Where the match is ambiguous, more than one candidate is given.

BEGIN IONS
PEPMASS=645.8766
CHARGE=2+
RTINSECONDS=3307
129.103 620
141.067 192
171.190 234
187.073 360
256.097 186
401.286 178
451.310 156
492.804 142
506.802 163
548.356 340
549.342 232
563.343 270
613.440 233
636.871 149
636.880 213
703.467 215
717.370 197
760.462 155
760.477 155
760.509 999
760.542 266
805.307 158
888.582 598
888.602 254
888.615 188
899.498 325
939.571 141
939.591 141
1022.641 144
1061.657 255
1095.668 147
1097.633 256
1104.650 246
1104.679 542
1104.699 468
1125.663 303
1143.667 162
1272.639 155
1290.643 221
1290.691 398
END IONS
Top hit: GESEKLVRLLF [0.99]
PTMs: none
Mass error: +3.3 ppm
Bond coverage: 7 of 10
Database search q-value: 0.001
Marked peaks: 187.073 b2, 256.097 b3-H2O, 506.802 b9²⁺, 548.356 y4, 563.343 b10²⁺, 636.871 precursor-H2O²⁺, 760.509 y6, 888.602 y7, 899.498 b8, 1104.679 y9, 1125.663 b10

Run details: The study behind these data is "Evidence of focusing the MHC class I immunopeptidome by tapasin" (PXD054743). Organism of origin: Homo sapiens. Non-denaturing cell lysis, MHC class I immunoaffinity purification with pan-HLA class I antibody W6/32, acid elution of peptides, fractionation into 9 peptide pools per line; DDA on a SCIEX TripleTOF 5600+. Conditions of this sample: strain: LCL 721.220; material: B-lymphoblast cell line; genotype: HLA-B*44:05 with tapasin; extract: MHC class I immunoaffinity purified peptides, acid eluted; fraction: 6. Digestion protocol: none (no protease). Instrument for these spectra: TripleTOF 5600.